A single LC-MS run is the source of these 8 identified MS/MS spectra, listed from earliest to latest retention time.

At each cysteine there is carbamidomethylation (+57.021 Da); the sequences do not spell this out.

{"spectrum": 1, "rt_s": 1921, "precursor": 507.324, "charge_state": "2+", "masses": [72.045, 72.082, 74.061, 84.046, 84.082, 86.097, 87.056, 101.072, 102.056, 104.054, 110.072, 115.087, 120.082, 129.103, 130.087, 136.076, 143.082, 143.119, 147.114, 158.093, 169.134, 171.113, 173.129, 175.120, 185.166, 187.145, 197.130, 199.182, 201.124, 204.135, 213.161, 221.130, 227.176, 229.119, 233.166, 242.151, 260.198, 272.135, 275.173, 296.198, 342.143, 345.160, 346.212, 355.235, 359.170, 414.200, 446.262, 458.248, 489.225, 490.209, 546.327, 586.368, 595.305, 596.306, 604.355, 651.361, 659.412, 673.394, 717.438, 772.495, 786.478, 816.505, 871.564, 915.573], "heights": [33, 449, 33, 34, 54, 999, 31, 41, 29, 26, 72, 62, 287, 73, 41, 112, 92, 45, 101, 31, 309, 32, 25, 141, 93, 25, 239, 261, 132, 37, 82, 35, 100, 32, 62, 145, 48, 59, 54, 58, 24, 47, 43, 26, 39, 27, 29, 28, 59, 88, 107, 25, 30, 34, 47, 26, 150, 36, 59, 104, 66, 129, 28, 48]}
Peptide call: AAVLLSLAAGK, 99%
Formula: C46H84N12O13
Calculated mass: 1012.6281 Da
Source protein: Trans-1,2-dihydrobenzene-1,2-diol dehydrogenase (DHDH, A0A5F5PQ51)
Precursor neutral mass: 1012.633 Da
Order not shown by the fragments: S6-L7
Matched peaks: y_1 = 147.11 | y_2 = 204.14 | y_3 = 275.17 | y_4 = 346.21 | y_6 = 546.33 | y_7 = 659.41 | y_8 = 772.50 | y_9 = 871.56 | b_2 = 143.08 | b_3 = 242.15 | b_4 = 355.24 | y_1-H2O = 129.10 | y_1-NH3 = 130.09 | a_2 = 115.09 | internal-AV-CO = 143.12 | internal-AV = 171.11 | internal-LS-CO = 173.13 | internal-VL-CO = 185.17 | internal-LL-CO = 199.18 | internal-LS = 201.12 | internal-VL = 213.16 | internal-LL = 227.18 | Imm-V = 72.08 | Imm-K-NH3 = 84.08 | Imm-L/I = 86.10

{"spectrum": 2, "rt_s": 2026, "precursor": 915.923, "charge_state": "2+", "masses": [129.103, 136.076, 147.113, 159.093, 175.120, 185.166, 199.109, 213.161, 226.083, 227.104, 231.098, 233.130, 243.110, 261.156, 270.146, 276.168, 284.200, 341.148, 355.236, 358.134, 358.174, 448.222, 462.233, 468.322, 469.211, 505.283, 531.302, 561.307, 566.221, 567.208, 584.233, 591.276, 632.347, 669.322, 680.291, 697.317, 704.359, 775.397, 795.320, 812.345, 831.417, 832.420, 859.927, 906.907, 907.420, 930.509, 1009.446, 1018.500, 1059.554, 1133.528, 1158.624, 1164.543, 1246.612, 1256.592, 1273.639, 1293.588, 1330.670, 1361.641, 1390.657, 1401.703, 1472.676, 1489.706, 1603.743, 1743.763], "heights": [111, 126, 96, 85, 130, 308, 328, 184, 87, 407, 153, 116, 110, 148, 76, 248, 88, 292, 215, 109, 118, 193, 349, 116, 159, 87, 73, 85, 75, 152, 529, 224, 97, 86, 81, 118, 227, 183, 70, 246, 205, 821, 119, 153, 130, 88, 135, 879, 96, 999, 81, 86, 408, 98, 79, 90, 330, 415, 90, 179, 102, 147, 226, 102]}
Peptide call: PENQDIDWGALEGETR as its M+1 isotope, 90%
Formula: C77H116N22O30
Calculated mass: 1828.8228 Da
Precursor neutral mass: 1829.831 Da (M+1 peak)
Order not shown by the fragments: P1-E2, G13-E14
Matched peaks: y_1 = 175.12 | y_2 = 276.17 | y_4 = 462.23 | y_5 = 591.28 | y_6 = 704.36 | y_7 = 775.40 | y_8 = 832.42 | y_9 = 1018.50 | y_10 = 1133.53 | y_11 = 1246.61 | y_12 = 1361.64 | y_13 = 1489.71 | y_14 = 1603.74 | b_2 = 227.10 | b_3 = 341.15 | b_4 = 469.21 | b_5 = 584.23 | b_6 = 697.32 | b_7 = 812.35 | y_13-NH3 = 1472.68 | b_5-H2O = 566.22 | b_5-NH3 = 567.21 | b_6-NH3 = 680.29 | b_7-NH3 = 795.32 | a_2 = 199.11 | a_6 = 669.32 | precursor-NH3++ = 906.91 | internal-ET = 231.10 | internal-NQ = 243.11 | internal-NQD = 358.13 | Imm-W = 159.09

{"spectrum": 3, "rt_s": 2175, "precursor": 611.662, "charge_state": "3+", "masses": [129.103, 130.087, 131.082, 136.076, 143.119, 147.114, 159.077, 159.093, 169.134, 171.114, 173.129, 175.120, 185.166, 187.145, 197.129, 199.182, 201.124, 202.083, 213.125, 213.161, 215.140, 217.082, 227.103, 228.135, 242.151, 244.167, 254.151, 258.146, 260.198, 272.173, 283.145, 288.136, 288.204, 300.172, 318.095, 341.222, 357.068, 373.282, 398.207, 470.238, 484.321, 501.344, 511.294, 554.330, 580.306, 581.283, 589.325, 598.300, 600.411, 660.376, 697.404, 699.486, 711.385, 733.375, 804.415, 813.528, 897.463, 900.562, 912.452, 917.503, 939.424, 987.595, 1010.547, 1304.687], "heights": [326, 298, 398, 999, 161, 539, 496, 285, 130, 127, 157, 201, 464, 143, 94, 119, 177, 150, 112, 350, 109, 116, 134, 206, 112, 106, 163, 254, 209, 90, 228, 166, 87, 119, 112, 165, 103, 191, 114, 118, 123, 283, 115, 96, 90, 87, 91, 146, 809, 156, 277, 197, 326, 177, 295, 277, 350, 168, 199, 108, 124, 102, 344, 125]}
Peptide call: SAVGTLSDDSSNVVQLIK, 99%
Formula: C77H133N21O30
Calculated mass: 1831.9527 Da
Source protein: Integrin beta (ITGB2, A0A5F5PT22)
Precursor neutral mass: 1831.964 Da
Order not shown by the fragments: S1-A2, G4-L6, S7-D9
Matched peaks: y_1 = 147.11 | y_2 = 260.20 | y_3 = 373.28 | y_3++ = 187.15 | y_4 = 501.34 | y_5 = 600.41 | y_6 = 699.49 | y_7 = 813.53 | y_8 = 900.56 | y_9 = 987.60 | y_12 = 1304.69 | b_2 = 159.08 | b_3 = 258.15 | y_1-H2O = 129.10 | y_1-NH3 = 130.09 | y_4-NH3 = 484.32 | b_5-H2O = 398.21 | b_6-H2O = 511.29 | a_2 = 131.08 | internal-AVG = 228.14 | internal-SDD = 318.10 | internal-VQL = 341.22

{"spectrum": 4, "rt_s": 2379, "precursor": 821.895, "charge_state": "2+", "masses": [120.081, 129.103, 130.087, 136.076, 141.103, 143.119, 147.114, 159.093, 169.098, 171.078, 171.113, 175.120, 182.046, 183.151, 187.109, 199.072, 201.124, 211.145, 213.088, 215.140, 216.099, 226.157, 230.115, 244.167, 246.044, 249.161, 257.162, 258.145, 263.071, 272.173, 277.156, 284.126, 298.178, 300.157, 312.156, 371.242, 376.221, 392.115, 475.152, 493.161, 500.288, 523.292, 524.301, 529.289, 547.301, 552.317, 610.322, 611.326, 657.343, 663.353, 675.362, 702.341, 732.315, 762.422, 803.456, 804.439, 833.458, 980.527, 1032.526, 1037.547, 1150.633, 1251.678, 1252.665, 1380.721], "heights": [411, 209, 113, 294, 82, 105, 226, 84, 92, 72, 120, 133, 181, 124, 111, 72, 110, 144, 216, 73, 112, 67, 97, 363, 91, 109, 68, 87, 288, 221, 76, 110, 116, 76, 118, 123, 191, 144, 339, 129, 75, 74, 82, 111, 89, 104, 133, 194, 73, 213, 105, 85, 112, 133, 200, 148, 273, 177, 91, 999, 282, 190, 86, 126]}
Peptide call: DM[+15.9949]ETIGFAVYEVPR, 99%
Formula: C73H111N17O24S
Calculated mass: 1641.7709 Da
Source protein: Calpain-1 catalytic subunit (CAPN1, A0A9L0T9Z7)
Precursor neutral mass: 1641.775 Da
Order not shown by the fragments: D1-M2
Matched peaks: y_1 = 175.12 | y_2 = 272.17 | y_3 = 371.24 | y_4 = 500.29 | y_5 = 663.35 | y_6 = 762.42 | y_7 = 833.46 | y_8 = 980.53 | y_9 = 1037.55 | y_10 = 1150.63 | y_11 = 1251.68 | y_12 = 1380.72 | b_2 = 263.07 | b_3 = 392.12 | b_4 = 493.16 | b_2-CH4SO = 199.07 | b_4-H2O = 475.15 | internal-IG-CO = 143.12 | internal-IG = 171.11 | internal-TI = 215.14 | Imm-F = 120.08 | Imm-Y = 136.08

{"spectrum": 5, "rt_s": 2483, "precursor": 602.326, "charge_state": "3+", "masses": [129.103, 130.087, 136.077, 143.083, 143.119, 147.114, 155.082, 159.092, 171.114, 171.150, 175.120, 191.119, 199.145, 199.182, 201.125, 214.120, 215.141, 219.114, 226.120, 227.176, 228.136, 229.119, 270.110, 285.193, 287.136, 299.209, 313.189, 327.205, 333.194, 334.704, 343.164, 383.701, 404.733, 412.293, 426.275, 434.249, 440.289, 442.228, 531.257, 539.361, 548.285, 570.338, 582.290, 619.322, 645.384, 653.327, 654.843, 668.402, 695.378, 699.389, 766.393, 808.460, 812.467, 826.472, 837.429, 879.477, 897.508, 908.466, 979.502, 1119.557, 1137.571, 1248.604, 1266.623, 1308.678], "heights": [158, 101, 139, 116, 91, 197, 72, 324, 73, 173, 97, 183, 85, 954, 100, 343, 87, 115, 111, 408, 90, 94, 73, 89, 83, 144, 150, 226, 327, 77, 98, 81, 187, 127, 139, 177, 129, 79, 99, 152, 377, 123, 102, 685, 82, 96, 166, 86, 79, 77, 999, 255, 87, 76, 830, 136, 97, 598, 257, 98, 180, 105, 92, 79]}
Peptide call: ILGGVVEGTAAAFANTWK, 99%
Formula: C83H129N21O24
Calculated mass: 1803.9519 Da
Source protein: VWFD domain-containing protein (A0A3Q2HF40)
Precursor neutral mass: 1803.956 Da
Order not shown by the fragments: G3-V5, G8-T9, N15-T16
Matched peaks: y_1 = 147.11 | y_2 = 333.19 | y_4 = 548.29 | y_5 = 619.32 | y_6 = 766.39 | y_6++ = 383.70 | y_7 = 837.43 | y_8 = 908.47 | y_9 = 979.50 | y_11 = 1137.57 | y_12 = 1266.62 | b_2 = 227.18 | b_5 = 440.29 | b_6 = 539.36 | b_7 = 668.40 | b_9 = 826.47 | b_10 = 897.51 | y_1-H2O = 129.10 | y_1-NH3 = 130.09 | y_4-NH3 = 531.26 | y_11-H2O = 1119.56 | y_12-H2O = 1248.60 | b_9-H2O = 808.46 | a_2 = 199.18 | a_5 = 412.29 | internal-AA = 143.08 | internal-LG-CO = 143.12 | internal-LG = 171.11 | internal-VV-CO = 171.15 | internal-AF-CO = 191.12 | internal-VV = 199.15 | internal-VE-CO = 201.13 | internal-GGV = 214.12 | internal-AF = 219.11 | internal-LGG = 228.14 | internal-VE = 229.12 | internal-ANT = 287.14 | internal-GGVV = 313.19 | internal-LGGV = 327.21 | Imm-W = 159.09

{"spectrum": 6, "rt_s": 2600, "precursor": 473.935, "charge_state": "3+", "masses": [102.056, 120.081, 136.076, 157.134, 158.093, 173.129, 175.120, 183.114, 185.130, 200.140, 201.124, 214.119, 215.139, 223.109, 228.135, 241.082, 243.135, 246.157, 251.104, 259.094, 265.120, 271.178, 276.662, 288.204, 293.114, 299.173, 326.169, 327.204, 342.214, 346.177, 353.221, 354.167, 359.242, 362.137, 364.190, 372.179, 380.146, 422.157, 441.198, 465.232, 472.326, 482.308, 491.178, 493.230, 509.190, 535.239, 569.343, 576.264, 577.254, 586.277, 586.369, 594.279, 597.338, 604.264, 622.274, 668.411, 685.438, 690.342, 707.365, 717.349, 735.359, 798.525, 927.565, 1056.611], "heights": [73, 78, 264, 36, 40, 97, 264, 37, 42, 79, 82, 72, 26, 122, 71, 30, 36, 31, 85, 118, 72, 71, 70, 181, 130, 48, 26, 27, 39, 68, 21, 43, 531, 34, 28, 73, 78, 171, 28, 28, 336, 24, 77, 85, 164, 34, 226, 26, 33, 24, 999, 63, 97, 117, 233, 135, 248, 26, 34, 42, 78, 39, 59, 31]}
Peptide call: LSYEEIVNLALR, 99%
Formula: C64H106N16O20
Calculated mass: 1418.7769 Da
Source protein: Uncharacterized protein (LOC100064703, F6RP73)
Precursor neutral mass: 1418.783 Da
Order not shown by the fragments: L1-S2
Matched peaks: y_1 = 175.12 | y_2 = 288.20 | y_3 = 359.24 | y_4 = 472.33 | y_5 = 586.37 | y_6 = 685.44 | y_7 = 798.53 | y_8 = 927.57 | y_9 = 1056.61 | b_2 = 201.12 | b_3 = 364.19 | b_4 = 493.23 | b_5 = 622.27 | b_6 = 735.36 | y_1-NH3 = 158.09 | y_2-NH3 = 271.18 | y_3-NH3 = 342.21 | y_5-NH3 = 569.34 | y_6-NH3 = 668.41 | b_2-H2O = 183.11 | b_3-H2O = 346.18 | b_5-H2O = 604.26 | b_6-H2O = 717.35 | a_2 = 173.13 | a_5 = 594.28 | a_6 = 707.37 | internal-LA-CO = 157.13 | internal-LA = 185.13 | internal-NL-CO = 200.14 | internal-VN = 214.12 | internal-EI-CO = 215.14 | internal-SY-CO = 223.11 | internal-NL = 228.14 | internal-EE-H2O = 241.08 | internal-EI = 243.14 | internal-SY = 251.10 | internal-EE = 259.09 | internal-YE-CO = 265.12 | internal-YE = 293.11 | internal-NLA = 299.17 | internal-IVN = 327.20 | internal-EEI-H2O = 354.17 | internal-SYE-H2O = 362.14 | internal-EEI = 372.18 | internal-SYE = 380.15 | internal-YEE = 422.16 | internal-SYEE = 509.19 | internal-YEEI = 535.24 | Imm-E = 102.06 | Imm-Y = 136.08

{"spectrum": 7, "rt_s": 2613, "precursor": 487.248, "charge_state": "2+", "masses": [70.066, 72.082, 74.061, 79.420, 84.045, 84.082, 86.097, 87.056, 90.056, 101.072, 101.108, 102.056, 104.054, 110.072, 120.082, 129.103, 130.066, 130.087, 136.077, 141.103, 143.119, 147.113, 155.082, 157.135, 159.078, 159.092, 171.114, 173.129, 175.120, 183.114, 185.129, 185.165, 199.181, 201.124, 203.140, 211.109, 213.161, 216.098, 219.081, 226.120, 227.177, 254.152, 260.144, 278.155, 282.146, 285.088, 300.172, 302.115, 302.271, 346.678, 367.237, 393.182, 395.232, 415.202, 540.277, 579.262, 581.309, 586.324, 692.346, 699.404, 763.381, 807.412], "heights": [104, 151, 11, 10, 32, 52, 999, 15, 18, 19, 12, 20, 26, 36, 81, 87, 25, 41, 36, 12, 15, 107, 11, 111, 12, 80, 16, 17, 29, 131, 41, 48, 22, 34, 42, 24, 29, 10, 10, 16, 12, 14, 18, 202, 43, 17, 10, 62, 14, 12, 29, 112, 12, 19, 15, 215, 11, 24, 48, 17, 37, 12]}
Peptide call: [-17.0265]-QVALWDMK, 99%
Formula: C45H68N10O12S
Calculated mass: 972.4739 Da
Source protein: Coronin (CORO1A, A0A9L0R8Q7)
Precursor neutral mass: 972.481 Da
Order not shown by the fragments: Q1-V2
Matched peaks: y_1 = 147.11 | y_2 = 278.16 | y_3 = 393.18 | y_4 = 579.26 | y_5 = 692.35 | y_5++ = 346.68 | y_6 = 763.38 | b_2 = 211.11 | b_3 = 282.15 | b_4 = 395.23 | b_5 = 581.31 | y_1-H2O = 129.10 | y_1-NH3 = 130.09 | y_2-H2O = 260.14 | a_1 = 84.05 | a_2 = 183.11 | a_3 = 254.15 | a_4 = 367.24 | internal-VA-CO = 143.12 | internal-AL-CO = 157.14 | internal-VA = 171.11 | internal-AL = 185.13 | internal-LW = 300.17 | internal-WD = 302.12 | internal-LWD = 415.20 | Imm-V = 72.08 | Imm-K-NH3 = 84.08 | Imm-L/I = 86.10 | Imm-Q = 101.07 | Imm-K = 101.11 | Imm-M = 104.05 | Imm-W = 159.09

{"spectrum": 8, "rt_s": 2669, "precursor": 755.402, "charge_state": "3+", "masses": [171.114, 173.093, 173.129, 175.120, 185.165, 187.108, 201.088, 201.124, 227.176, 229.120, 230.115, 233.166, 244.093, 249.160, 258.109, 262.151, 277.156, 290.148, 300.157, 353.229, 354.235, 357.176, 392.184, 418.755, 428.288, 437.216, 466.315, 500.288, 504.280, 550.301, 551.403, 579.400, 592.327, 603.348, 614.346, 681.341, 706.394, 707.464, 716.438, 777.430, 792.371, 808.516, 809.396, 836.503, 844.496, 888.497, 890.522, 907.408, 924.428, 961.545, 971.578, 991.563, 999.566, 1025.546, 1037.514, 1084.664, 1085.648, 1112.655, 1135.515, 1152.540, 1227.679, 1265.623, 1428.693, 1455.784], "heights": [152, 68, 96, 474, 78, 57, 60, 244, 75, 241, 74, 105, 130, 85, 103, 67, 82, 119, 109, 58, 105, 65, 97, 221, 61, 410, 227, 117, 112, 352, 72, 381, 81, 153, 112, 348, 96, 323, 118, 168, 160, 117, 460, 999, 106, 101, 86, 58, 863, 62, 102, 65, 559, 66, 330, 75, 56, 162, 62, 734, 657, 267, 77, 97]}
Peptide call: RPVLIQEYLDIDQMIFDR, 99%
Formula: C102H162N26O30S
Calculated mass: 2263.1671 Da
Source protein: Amine oxidase (G6PC1, F7DLT3)
Precursor neutral mass: 2263.184 Da
Order not shown by the fragments: R1-V3
Matched peaks: y_1 = 175.12 | y_2 = 290.15 | y_3 = 437.22 | y_4 = 550.30 | y_5 = 681.34 | y_6 = 809.40 | y_7 = 924.43 | y_8 = 1037.51 | y_9 = 1152.54 | y_10 = 1265.62 | y_11 = 1428.69 | b_3 = 353.23 | b_4 = 466.32 | b_5 = 579.40 | b_6 = 707.46 | b_6++ = 354.24 | b_7 = 836.50 | b_7++ = 418.76 | b_8 = 999.57 | b_8++ = 500.29 | b_9 = 1112.66 | b_10 = 1227.68 | b_10++ = 614.35 | b_12 = 1455.78 | y_6-NH3 = 792.37 | y_7-NH3 = 907.41 | y_9-NH3 = 1135.52 | a_5 = 551.40 | a_8 = 971.58 | a_9 = 1084.66 | internal-LD-CO = 201.12 | internal-LI = 227.18 | internal-LD = 229.12 | internal-QE-CO = 230.12 | internal-DQ = 244.09 | internal-YL-CO = 249.16 | internal-QE = 258.11 | internal-YL = 277.16 | internal-IDQ = 357.18 | internal-YLD = 392.18

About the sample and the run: The sample was taken from Equus caballus. Alcian Blue precipitation of mucus from cell-free BALF, resolubilisation, dialysis, FASP with Lys-C/trypsin digestion, C18 StageTip desalting; nano-LC (PepMap C18, 50 cm) on Q Exactive HF, data-dependent top-15, label-free quantification. Recorded for this sample: material: airway mucus from bronchoalveolar lavage fluid; extract: Alcian Blue precipitated mucus pellet, FASP tryptic digest. Enzyme: trypsin. The fragmentation method was HCD, and the measurements were made on Q Exactive HF.